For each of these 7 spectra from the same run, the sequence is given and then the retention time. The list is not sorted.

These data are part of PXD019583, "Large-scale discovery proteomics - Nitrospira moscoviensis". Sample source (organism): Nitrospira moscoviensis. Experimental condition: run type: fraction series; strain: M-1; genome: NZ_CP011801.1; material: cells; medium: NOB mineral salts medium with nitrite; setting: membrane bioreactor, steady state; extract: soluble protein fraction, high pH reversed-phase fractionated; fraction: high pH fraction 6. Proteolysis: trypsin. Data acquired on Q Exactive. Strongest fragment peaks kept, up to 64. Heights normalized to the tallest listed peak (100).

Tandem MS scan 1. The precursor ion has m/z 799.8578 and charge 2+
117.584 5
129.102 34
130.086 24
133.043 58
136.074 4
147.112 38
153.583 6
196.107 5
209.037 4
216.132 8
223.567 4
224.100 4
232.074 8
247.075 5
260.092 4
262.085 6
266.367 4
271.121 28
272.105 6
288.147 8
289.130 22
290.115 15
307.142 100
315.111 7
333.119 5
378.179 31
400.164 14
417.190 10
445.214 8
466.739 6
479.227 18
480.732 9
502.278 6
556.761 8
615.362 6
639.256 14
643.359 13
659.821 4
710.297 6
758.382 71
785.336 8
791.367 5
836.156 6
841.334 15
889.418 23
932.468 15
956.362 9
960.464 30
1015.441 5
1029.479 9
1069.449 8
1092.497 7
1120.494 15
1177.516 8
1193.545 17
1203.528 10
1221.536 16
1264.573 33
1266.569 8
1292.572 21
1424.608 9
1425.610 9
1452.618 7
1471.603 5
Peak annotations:
y1 +K 147.112
y2 +C[+57.0215] 307.142
y3 +A 378.179
y4 +T 479.227
y5 +C[+57.0215] 639.256
y6 +A 710.297
y7 +M 841.334
y8 +D 956.362
y9 +I 1069.449
b2 +MR 288.147
b3 +E 417.190
b5 +II 643.359
b6 +D 758.382
b7 +M 889.418
b7^2 445.214
b8 +A 960.464
b8^2 480.732
b9 +C[+57.0215] 1120.494
b10 +T 1221.536
b11 +A 1292.572
b12 +C[+57.0215] 1452.618
y1-H2O 129.102
y1-NH3 130.086
y2-H2O 289.130
y2-NH3 290.115
b2-NH3 271.121
b3-NH3 400.164
b10-H2O 1203.528
a5 615.362
a8 932.468
a9 1092.497
a10 1193.545
a11 1264.573
a12 1424.608
internal AC[+57.0215] 232.074
internal DM 247.075
internal C[+57.0215]T 262.085
internal AC[+57.0215]T-H2O 315.111
internal AC[+57.0215]T 333.119
imm(C(cam)) 133.043
a12+i 1425.610
Sequence: MREIIDMAC[+57.0215]TAC[+57.0215]K 0.99
Recorded at 46.2 min

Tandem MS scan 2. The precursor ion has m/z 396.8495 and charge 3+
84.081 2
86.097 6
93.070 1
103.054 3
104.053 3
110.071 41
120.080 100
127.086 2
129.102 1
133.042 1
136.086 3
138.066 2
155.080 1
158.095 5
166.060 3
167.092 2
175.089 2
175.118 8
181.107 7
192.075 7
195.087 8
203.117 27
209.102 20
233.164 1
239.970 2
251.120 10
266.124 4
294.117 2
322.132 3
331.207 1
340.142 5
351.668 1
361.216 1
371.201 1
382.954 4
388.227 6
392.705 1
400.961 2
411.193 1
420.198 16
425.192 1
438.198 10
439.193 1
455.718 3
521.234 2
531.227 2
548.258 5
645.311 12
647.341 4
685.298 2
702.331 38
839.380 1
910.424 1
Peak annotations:
y1 +R 175.118
y3 +GV 331.207
y4 +G 388.227
y5 +C[+57.0215] 548.258
y6 +P 645.311
y7 +G 702.331
y7^2 351.668
y8 +H 839.380
y8^2 420.198
y9 +A 910.424
y9^2 455.718
y10^2 +M 521.234
y4-NH3 371.201
y5-NH3 531.227
y7-NH3 685.298
a2 251.120
internal GP-CO 127.086
internal GP 155.080
internal HG-CO 167.092
internal AH-CO 181.107
internal HG 195.087
internal AH 209.102
internal AHG 266.124
internal MAH 340.142
imm(M) 104.053
imm(H) 110.071
imm(F) 120.080
imm(C(cam)) 133.042
Sequence: FMAHGPC[+57.0215]GGVR 0.99
Recorded at 21.6 min

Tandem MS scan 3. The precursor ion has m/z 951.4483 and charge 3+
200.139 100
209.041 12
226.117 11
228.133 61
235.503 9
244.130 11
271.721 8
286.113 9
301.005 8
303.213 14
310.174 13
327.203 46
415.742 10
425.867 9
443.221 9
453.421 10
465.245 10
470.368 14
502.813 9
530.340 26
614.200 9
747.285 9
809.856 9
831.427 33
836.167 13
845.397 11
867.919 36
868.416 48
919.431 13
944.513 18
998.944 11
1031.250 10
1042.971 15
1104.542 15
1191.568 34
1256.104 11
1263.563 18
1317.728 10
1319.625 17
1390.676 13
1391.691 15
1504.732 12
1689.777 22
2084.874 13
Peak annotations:
y2 +RK 303.213
y4 +NL 530.340
y7 +GED 831.427
y8 +L 944.513
y9 +C[+57.0215] 1104.542
y10 +S 1191.568
y11 +Q 1319.625
y12 +A 1390.676
y13 +N 1504.732
y16 +GGA 1689.777
y16^2 845.397
y18^2 +C[+57.0215]F 998.944
y24^2 1263.563
b2 +NL 228.133
b3 +V 327.203
b3-NH3 310.174
a2 200.139
internal VSG-H2O 226.117
internal VSG 244.130
y12+i 1391.691
Sequence: NLVSGIGQSC[+57.0215]FGGANAQSC[+57.0215]LGEDNLRK 0.99
Recorded at 66.8 min

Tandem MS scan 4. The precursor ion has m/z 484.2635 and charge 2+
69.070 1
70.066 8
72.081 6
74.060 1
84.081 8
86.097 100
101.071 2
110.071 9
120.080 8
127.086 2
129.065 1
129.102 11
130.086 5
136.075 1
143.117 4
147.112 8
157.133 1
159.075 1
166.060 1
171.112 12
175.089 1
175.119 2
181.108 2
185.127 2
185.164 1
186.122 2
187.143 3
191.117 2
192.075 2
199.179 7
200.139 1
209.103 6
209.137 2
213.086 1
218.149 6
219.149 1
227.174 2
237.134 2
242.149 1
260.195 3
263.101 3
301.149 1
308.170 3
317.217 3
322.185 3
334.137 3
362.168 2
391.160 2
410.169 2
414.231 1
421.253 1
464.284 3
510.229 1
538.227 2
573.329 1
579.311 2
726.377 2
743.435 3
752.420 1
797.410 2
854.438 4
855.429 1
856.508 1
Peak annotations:
y1 +K 147.112
y2 +A 218.149
y3 +V 317.217
y4 +F 464.284
y5 +D 579.311
y6 +F 726.377
y7 +A 797.410
y8 +G 854.438
b2 +LG 171.112
b3 +A 242.149
y1-H2O 129.102
y1-NH3 130.086
y2-H2O 200.139
a2 143.117
internal GA-CO 101.071
internal GA 129.065
internal FD 263.101
internal AFD 334.137
internal DFV 362.168
internal GAFD 391.160
internal FDF 410.169
imm(V) 72.081
imm(K-NH3) 84.081
imm(L/I) 86.097
imm(F) 120.080
Sequence: LGAFDFVAK 0.99
Recorded at 62.3 min

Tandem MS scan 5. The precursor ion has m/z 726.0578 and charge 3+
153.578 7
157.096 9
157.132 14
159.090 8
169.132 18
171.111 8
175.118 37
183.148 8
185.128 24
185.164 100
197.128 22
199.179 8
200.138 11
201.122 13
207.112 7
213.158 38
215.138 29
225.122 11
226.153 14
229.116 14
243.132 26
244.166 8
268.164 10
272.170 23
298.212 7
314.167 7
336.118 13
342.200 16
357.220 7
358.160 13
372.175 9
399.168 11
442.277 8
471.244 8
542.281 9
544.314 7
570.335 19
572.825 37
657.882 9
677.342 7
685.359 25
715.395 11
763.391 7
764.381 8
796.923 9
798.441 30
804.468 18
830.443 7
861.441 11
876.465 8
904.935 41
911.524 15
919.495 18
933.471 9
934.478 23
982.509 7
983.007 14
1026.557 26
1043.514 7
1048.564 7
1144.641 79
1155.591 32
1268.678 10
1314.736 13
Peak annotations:
y1 +R 175.118
y4 +QQL 544.314
y6 +FL 804.468
y7 +D 919.495
y9 +PK 1144.641
y9^2 572.825
y11 +GL 1314.736
y11^2 657.882
y12^2 +D 715.395
y13^2 +Y 796.923
y14^2 +E 861.441
y16^2 +EL 982.509
b2 +LV 213.158
b3 +E 342.200
a2 185.164
internal GLP 268.164
internal YDG 336.118
internal ELE 372.175
internal VELE 471.244
y16^2+i 983.007
Sequence: LVELEYDGLPKDFLQQLR 0.99
Apparently also in the isolation window: LAIEDLLDQGLPR (2+), giving b2 185.128, y2 272.170, b3 298.212, y4 442.277, b5 542.281, y5 570.335, y6 685.359, y7 798.441, y8 911.524, y9 1026.557, y10 1155.591, y11 1268.678
Recorded at 96.2 min

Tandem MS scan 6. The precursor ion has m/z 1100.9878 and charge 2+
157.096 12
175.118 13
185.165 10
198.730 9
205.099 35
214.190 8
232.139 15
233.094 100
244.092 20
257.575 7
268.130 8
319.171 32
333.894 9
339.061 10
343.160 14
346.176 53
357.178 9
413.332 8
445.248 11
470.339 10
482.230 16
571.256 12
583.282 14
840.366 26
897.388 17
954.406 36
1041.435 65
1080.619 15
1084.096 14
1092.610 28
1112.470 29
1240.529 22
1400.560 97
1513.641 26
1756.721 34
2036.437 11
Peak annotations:
y1 +R 175.118
y2 +G 232.139
y3 +S 319.171
y4 +Y 482.230
y5 +T 583.282
y7 +PC[+57.0215] 840.366
y8 +G 897.388
y9 +G 954.406
y10 +S 1041.435
y11 +A 1112.470
y12 +Q 1240.529
y13 +C[+57.0215] 1400.560
y14 +I 1513.641
y16 +DQ 1756.721
b2 +TM 233.094
b3 +L 346.176
b4 +V 445.248
a2 205.099
internal DQ 244.092
internal VDQ 343.160
internal DQI 357.178
Sequence: TMLVDQIC[+57.0215]QASGGPC[+57.0215]TYSGR 0.99
Recorded at 68.4 min

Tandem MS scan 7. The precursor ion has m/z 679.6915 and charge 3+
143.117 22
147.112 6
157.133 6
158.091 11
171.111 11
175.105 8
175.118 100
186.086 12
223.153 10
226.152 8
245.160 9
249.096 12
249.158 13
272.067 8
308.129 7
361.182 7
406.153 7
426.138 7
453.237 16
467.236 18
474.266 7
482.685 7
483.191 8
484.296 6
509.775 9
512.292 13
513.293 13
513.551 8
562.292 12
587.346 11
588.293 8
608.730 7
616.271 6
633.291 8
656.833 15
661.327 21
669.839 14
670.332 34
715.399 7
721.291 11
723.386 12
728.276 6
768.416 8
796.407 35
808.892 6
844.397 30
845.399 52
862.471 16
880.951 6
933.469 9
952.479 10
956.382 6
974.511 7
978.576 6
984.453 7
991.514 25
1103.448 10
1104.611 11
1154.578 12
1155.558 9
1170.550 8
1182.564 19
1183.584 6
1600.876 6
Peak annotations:
y1 +R 175.118
y3 +AD 361.182
y4 +L 474.266
y5 +I 587.346
y6 +Q 715.399
y7 +F 862.471
y8 +E 991.514
y9 +I 1104.611
y14^2 880.951
b4 562.292
b6 +PH 796.407
b7 +H 933.469
b7^2 467.236
b9^2 +IE 588.293
y1-NH3 158.091
y8-NH3 974.511
a2 249.158
Sequence: YIERPHHIEFQILADR 0.99
Recorded at 53.3 min